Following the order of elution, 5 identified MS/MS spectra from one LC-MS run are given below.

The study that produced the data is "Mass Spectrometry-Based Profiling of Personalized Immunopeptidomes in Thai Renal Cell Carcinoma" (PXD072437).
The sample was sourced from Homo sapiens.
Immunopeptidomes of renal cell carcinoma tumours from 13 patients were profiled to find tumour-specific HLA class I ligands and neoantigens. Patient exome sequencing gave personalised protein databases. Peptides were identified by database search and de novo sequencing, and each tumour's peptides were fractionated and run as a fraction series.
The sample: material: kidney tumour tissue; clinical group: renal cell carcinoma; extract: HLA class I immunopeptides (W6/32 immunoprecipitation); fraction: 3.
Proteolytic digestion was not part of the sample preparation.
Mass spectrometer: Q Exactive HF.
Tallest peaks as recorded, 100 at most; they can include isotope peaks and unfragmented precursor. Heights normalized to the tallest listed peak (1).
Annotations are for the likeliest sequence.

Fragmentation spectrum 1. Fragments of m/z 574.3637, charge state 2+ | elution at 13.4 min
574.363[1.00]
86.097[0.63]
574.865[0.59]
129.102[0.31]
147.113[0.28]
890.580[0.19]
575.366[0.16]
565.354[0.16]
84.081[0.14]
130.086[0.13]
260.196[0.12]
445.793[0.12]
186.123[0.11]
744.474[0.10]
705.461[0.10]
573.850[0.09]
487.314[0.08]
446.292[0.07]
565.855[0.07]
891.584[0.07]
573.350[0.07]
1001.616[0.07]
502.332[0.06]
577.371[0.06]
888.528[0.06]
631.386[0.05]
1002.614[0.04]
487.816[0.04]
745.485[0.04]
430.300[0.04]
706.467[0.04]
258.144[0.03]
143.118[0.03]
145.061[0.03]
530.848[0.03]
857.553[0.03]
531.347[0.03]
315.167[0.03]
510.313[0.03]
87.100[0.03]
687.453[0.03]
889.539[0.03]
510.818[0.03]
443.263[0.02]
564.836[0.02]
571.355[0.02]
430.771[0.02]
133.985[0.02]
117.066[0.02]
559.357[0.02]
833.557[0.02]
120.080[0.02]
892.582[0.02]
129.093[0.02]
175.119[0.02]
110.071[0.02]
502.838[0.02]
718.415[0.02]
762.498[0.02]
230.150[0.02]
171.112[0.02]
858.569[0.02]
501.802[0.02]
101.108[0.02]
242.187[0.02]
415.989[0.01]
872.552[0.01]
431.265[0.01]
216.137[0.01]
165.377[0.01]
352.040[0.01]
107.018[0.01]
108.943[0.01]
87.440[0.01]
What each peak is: 574.363: precursor^2+, 86.097: Imm-L/I, 574.865: precursor^2+ 13C, 129.102: y1-H2O, 147.113: y1, 890.580: y8, 575.366: precursor^2+ 13C2, 565.354: precursor-H2O^2+, 84.081: Imm-K-NH3, 130.086: y1-NH3, 260.196: y2, 445.793: y8^2+, 186.123: int GK, 705.461: y6, 446.292: y8^2+ 13C, 565.855: precursor-H2O^2+ 13C, 891.584: y8 13C, 1001.616: b10, 502.332: y9^2+, 577.371: y5, 888.528: b9, 1002.614: b10 13C, 430.300: y4, 706.467: y6 13C, 258.144: b3, 143.118: int GI-CO, 145.061: b2, 530.848: y10^2+, 531.347: y10^2+ 13C, 315.167: b4, 87.100: Imm-L/I 13C, 889.539: b9 13C, 443.263: b5, 571.355: b6, 117.066: a2, 833.557: y7, 120.080: Imm-F, 892.582: y8 13C2, 718.415: b7, 230.150: a3, 171.112: int GI, 101.108: Imm-K, 242.187: y2-H2O, 431.265: int FGLL
ID: SGIGKKFGLLK, 0.99
Matched intensity: 85%

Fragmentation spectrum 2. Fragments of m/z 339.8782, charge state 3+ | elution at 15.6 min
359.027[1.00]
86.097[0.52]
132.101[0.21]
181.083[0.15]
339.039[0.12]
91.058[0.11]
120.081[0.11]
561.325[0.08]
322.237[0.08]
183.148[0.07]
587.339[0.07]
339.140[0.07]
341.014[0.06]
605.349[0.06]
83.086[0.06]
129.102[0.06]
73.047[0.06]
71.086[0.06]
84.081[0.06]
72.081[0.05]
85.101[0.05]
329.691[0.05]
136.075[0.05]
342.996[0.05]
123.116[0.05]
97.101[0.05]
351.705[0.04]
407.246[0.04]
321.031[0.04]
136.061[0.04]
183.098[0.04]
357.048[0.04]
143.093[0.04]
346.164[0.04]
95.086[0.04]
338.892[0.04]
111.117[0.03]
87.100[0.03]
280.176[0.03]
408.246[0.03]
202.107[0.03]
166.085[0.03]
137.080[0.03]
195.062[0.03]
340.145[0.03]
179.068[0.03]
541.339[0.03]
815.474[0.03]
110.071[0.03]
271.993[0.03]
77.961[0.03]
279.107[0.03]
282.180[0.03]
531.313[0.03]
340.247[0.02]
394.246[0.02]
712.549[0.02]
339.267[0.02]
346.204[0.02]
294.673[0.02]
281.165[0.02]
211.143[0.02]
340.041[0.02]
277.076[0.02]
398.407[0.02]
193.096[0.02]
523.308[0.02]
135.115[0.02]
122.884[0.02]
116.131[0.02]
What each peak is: 86.097: Imm-L/I, 132.101: y1, 587.339: b5-H2O, 605.349: b5, 351.705: b6^2+, 407.246: b3, 87.100: Imm-L/I 13C, 815.474: b7, 110.071: Imm-H, 282.180: int PLA
ID: IRHPTPLAL, 0.98
Matched intensity: 23%

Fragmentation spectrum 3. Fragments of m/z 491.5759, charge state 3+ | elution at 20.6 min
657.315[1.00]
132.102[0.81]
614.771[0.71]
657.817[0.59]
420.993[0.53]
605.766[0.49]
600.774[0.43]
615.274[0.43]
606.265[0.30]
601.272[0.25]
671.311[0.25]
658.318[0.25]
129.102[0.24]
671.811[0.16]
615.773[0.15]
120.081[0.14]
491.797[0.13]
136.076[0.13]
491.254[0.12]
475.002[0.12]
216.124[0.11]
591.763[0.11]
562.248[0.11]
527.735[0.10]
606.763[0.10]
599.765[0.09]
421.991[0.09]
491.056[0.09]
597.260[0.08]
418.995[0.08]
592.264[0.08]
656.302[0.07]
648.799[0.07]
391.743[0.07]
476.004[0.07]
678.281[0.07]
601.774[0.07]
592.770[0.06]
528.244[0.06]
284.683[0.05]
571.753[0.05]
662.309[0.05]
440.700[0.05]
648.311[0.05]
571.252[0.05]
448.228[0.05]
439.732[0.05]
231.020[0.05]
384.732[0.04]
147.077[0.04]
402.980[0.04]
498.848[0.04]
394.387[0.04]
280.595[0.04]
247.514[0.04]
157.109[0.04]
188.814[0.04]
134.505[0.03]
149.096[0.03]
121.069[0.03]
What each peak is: 132.102: y1, 614.771: b10^2+, 605.766: b10-H2O^2+, 615.274: b10^2+ 13C, 606.265: b10-H2O^2+ 13C, 671.311: b11^2+, 671.811: b11^2+ 13C, 615.773: b10^2+ 13C2, 136.076: Imm-Y, 562.248: b9-H2O^2+, 527.735: b8^2+, 606.763: b10-H2O^2+ 13C2, 678.281: b5, 571.753: b9^2+ 13C, 662.309: b11-H2O^2+, 571.252: b9^2+
ID: RENYDRGYSSLL, 0.90
Matched intensity: 41%

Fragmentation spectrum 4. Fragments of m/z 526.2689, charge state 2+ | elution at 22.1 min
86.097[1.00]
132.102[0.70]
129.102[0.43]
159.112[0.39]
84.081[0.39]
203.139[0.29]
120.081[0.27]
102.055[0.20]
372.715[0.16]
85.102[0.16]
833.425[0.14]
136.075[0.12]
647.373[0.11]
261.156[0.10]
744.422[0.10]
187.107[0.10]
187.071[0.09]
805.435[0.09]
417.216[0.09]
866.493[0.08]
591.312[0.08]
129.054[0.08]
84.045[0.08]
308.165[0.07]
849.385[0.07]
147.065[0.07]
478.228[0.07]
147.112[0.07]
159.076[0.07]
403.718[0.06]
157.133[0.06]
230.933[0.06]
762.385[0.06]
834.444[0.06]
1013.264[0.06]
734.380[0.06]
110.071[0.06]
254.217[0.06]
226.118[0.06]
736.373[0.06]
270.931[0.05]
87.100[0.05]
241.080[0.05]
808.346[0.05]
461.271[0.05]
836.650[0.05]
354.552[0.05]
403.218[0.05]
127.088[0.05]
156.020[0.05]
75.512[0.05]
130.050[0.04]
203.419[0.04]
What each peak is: 86.097: Imm-L/I, 132.102: y1, 84.081: Imm-K-NH3, 203.139: y2, 102.055: Imm-E, 136.075: Imm-Y, 187.071: b2, 591.312: b5, 84.045: Imm-E-H2O, 478.228: b4, 159.076: a2, 87.100: Imm-L/I 13C
ID: GEKYIEEAL, 0.95
Matched intensity: 45%

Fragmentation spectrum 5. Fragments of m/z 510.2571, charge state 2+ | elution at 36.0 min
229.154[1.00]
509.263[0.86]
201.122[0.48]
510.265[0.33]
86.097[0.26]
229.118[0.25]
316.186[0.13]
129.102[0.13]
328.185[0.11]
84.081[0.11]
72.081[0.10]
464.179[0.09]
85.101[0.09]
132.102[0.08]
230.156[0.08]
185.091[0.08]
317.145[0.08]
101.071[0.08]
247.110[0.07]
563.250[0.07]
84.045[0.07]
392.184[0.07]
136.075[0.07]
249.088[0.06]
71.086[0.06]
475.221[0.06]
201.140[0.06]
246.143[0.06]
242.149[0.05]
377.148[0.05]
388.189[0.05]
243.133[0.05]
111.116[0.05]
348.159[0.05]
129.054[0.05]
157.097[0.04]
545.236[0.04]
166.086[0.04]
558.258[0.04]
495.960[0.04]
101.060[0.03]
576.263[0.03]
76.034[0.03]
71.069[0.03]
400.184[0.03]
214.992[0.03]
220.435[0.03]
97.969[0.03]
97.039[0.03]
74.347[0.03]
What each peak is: 229.154: y2, 201.122: a2, 86.097: Imm-L/I, 229.118: b2, 316.186: y3, 328.185: b3, 72.081: Imm-V, 464.179: int M[Oxidation]TQS, 132.102: y1, 230.156: y2 13C, 185.091: int SP, 317.145: int TQS, 101.071: Imm-Q, 247.110: int VM[Oxidation], 84.045: Imm-Q-NH3, 249.088: int M[Oxidation]T, 475.221: b4, 377.148: int M[Oxidation]TQ, 348.159: int VM[Oxidation]T, 157.097: int SP-CO, 558.258: b5-H2O, 576.263: b5
ID: DIVM[Oxidation]TQSPL, 0.99
Matched intensity: 57%